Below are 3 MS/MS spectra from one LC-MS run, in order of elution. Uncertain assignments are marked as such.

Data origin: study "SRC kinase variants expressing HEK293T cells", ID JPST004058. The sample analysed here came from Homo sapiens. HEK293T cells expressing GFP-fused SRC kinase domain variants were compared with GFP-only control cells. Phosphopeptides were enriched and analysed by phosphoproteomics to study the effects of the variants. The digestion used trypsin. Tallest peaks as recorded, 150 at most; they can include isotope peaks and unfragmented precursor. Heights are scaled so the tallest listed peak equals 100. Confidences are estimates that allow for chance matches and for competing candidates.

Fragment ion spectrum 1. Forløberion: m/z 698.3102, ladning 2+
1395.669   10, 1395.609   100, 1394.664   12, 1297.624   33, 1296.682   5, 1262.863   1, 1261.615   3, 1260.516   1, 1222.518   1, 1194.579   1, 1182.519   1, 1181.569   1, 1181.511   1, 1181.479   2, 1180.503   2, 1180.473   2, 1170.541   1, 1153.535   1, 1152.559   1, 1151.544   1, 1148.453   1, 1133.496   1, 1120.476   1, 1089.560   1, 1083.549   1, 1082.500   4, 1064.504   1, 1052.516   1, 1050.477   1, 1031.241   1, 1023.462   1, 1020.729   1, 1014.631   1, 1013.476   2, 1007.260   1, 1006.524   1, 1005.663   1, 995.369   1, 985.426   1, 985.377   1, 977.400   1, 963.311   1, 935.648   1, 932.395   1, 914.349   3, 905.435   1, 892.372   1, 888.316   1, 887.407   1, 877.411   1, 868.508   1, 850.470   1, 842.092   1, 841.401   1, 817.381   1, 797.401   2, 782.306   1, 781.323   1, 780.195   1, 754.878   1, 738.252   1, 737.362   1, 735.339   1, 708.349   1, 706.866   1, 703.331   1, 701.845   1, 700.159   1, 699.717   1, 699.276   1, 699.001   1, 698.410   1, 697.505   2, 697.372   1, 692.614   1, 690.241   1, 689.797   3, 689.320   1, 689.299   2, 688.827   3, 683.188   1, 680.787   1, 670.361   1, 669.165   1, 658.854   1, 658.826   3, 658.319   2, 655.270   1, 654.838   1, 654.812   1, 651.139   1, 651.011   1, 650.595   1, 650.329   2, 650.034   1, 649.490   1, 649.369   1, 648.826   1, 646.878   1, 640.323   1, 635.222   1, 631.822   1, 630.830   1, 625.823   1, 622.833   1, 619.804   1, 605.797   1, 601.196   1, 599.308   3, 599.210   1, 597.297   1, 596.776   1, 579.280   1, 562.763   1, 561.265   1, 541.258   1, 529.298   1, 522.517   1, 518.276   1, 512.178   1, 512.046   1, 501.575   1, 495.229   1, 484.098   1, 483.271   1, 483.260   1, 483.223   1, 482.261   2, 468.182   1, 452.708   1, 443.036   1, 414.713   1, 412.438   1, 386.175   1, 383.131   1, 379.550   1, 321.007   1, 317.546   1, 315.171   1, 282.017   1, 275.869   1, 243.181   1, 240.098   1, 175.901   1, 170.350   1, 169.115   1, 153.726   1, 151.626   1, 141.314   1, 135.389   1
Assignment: SKS[+79.9663]SEVTDAYTK (0.80) or SKSS[+79.9663]EVTDAYTK (0.05)
Peak assignments (best match): b3 (383.131) | y4 (482.261) | y5-18 (579.280) | b5 (599.210) | y11-98^2+ (605.797) | p-18^2+ (689.299) | p-17^2+ (689.797) | y7 (797.401) | b9-98 (887.407) | b8 (914.349) | b9 (985.377) | y9 (1013.476) | b10-98 (1050.477) | y10-98 (1082.500) | b10 (1148.453) | y10 (1180.473) | y10 13C (1181.479) | p (1395.609)

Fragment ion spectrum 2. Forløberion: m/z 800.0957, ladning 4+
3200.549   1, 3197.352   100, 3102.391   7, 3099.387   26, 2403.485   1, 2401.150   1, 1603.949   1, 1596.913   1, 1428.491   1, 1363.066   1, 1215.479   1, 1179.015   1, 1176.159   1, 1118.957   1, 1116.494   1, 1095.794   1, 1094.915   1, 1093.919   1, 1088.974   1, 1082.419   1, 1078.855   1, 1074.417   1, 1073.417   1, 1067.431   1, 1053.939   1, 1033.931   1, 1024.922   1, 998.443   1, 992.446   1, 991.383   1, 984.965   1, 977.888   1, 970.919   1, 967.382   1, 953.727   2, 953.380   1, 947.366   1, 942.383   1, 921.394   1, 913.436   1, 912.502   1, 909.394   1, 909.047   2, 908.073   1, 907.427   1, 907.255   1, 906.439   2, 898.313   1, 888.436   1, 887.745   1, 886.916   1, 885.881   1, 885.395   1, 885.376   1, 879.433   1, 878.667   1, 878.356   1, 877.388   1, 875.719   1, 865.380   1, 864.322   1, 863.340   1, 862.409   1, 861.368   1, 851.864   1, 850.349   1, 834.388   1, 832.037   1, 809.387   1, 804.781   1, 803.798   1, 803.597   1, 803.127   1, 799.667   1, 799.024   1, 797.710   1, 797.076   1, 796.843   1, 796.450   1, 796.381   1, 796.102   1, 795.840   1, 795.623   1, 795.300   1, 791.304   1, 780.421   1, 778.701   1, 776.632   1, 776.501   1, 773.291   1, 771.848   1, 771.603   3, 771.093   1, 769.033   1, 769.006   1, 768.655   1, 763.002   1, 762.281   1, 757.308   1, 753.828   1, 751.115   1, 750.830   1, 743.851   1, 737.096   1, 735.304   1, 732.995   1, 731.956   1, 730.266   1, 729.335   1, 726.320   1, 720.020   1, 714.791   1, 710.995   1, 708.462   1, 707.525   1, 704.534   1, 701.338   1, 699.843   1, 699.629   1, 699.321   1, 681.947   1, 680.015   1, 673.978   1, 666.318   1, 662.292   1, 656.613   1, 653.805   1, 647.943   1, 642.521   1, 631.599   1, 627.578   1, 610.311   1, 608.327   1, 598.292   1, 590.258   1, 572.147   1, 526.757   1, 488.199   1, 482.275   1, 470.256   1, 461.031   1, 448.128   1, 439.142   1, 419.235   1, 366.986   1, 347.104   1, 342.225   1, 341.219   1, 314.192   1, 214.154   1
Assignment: DAAS[+79.9663]KPSGEGSFSKPGDGGS[+79.9663]PSKPSDHEPPK (0.10) or DAASKPS[+79.9663]GEGSFSKPGDGGS[+79.9663]PSKPSDHEPPK (0.10) or DAASKPSGEGSFSKPGDGGS[+79.9663]PS[+79.9663]KPSDHEPPK (0.05) or DAASKPSGEGSFS[+79.9663]KPGDGGS[+79.9663]PSKPSDHEPPK (0.05)
Peak assignments (best match): y3 (341.219) | y4 (470.256) | y17^3+ (590.258) | b14-98^2+ (666.318) | y14-98^2+ (701.338) | y20^3+ (710.995) | p-17^4+ (795.840) | y7 (809.387) | b18^2+ (878.356) | y8-18 (888.436) | y8 (906.439) | y19^2+ (992.446) | b22-18^2+ (1073.417) | b22^2+ (1082.419) | b12-98 (1116.494) | p (3197.352)

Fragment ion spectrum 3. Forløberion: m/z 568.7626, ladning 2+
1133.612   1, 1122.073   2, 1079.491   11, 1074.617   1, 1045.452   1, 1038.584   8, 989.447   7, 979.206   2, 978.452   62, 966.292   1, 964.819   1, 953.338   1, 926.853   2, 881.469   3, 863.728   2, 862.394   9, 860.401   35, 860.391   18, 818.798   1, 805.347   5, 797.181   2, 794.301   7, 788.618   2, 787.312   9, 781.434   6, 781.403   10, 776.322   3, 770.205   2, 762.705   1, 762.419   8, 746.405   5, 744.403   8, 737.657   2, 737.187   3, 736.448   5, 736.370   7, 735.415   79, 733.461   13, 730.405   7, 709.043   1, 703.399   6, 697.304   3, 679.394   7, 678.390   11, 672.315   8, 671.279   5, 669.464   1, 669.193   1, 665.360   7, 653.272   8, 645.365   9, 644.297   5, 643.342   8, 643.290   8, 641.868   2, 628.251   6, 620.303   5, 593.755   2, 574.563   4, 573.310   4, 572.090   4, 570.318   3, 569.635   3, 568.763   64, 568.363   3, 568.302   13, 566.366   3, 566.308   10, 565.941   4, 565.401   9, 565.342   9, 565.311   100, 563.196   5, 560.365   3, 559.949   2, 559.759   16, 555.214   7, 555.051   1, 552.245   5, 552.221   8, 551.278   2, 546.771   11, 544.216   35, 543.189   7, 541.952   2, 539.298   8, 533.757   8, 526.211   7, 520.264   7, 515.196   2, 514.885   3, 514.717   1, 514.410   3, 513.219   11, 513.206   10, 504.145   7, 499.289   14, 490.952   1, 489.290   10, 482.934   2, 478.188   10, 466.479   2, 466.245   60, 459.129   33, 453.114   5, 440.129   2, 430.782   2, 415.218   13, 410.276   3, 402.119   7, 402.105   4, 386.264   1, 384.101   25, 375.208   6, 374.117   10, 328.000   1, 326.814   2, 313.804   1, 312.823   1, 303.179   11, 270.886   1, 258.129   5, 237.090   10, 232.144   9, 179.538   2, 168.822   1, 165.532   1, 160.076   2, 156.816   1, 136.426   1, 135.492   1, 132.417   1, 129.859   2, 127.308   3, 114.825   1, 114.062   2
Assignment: GTY[+79.9663]GIVYAGR (0.99)
Peak assignments: y2 (232.144) | y3 (303.179) | a3 (374.117) | b3-18 (384.101) | b3 (402.105) | b4 (459.129) | y4 (466.245) | p-18^2+ (559.759) | y5 (565.311) | p^2+ (568.763) | a6 (643.290) | a6 13C (644.297) | b6-18 (653.272) | b6 (671.279) | y6 (678.390) | y6 13C (679.394) | y7 (735.415) | y8 (978.452) | y9 (1079.491)